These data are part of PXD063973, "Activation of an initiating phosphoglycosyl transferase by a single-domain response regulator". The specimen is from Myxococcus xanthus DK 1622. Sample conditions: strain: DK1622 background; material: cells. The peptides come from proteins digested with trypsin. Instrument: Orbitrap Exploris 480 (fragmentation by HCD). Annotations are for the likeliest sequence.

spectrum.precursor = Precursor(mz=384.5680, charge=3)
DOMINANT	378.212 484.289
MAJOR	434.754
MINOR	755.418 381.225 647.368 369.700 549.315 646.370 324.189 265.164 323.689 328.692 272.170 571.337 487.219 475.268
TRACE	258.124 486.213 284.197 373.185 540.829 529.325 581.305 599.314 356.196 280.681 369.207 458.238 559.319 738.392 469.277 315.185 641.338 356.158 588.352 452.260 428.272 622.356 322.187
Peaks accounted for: y_4++ = 265.16, b_3 = 284.20, y_6-H2O++ = 369.21, y_6-NH3++ = 369.70, y_6++ = 378.21, y_3 = 428.27, y_7++ = 434.75, y_8++ = 484.29, y_4 = 529.33, y_9++ = 540.83, internal PETPR = 581.31, y_5-NH3 = 641.34, y_6-NH3 = 738.39, y_6 = 755.42
First choice: ALVLPETPRR
How sure: 0.99
Mods: none | Molecular formula: C51H90N16O14 | Precursor mass error: -0.1 ppm | Explained intensity: 68% | Organism: Myxococcus xanthus | Order taken from the database: P5-E6, P8-R10
Likely co-fragmented peptide: QFPMPPAPHK, charge 3, m/z 383.87; its peaks: b_3 = 373.19, y_3 = 381.23, y_4 = 452.26, y_5 = 549.32, y_6 = 646.37